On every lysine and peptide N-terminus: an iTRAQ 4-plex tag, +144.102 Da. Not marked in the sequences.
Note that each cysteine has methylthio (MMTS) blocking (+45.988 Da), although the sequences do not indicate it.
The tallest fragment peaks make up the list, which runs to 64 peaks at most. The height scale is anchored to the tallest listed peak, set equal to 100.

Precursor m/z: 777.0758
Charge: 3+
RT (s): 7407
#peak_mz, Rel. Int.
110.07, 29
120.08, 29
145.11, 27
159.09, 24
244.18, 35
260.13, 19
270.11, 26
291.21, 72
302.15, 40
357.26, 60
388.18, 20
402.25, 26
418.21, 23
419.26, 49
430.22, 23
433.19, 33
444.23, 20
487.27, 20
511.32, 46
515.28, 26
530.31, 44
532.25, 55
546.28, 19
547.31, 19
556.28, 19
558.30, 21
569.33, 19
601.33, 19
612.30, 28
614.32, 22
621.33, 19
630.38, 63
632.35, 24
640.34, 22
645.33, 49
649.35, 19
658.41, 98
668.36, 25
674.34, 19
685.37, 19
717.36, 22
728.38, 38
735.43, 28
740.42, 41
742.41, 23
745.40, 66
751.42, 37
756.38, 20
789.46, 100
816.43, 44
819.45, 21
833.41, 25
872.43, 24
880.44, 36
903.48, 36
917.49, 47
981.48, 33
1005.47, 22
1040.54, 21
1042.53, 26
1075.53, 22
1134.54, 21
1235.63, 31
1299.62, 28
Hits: {"VIPGFMIQGGGFTADM[Oxidation]QQK": "90%"}
Mods: oxidation on M16; Elemental formula: C98[13C]6H165N25[15N]2O29S2; Monoisotopic mass: 2328.1850 Da; Precursor mass error: +8.8 ppm; Backbone bonds with an ion: 8 of 18; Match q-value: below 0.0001
Fragment assignments:
789.46 → b6
658.41 → b5
291.21 → y1
745.40 → y5-CH4SO
357.26 → b2
917.49 → y7-CH4SO
530.31 → y3-NH3
302.15 → internal-PGF
880.44 → y6
244.18 → b1
433.19 → internal-PGFM
981.48 → y7
1235.63 → y11-CH4SO
120.08 → immonium F
1299.62 → y11
145.11 → intact tag
402.25 → y2-NH3
546.28 → internal-PGFMI

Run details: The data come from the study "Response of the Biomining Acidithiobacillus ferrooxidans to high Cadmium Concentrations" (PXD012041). The sample originates from Acidithiobacillus ferrooxidans ATCC 53993. Protease: trypsin. The instrument used was TripleTOF 5600.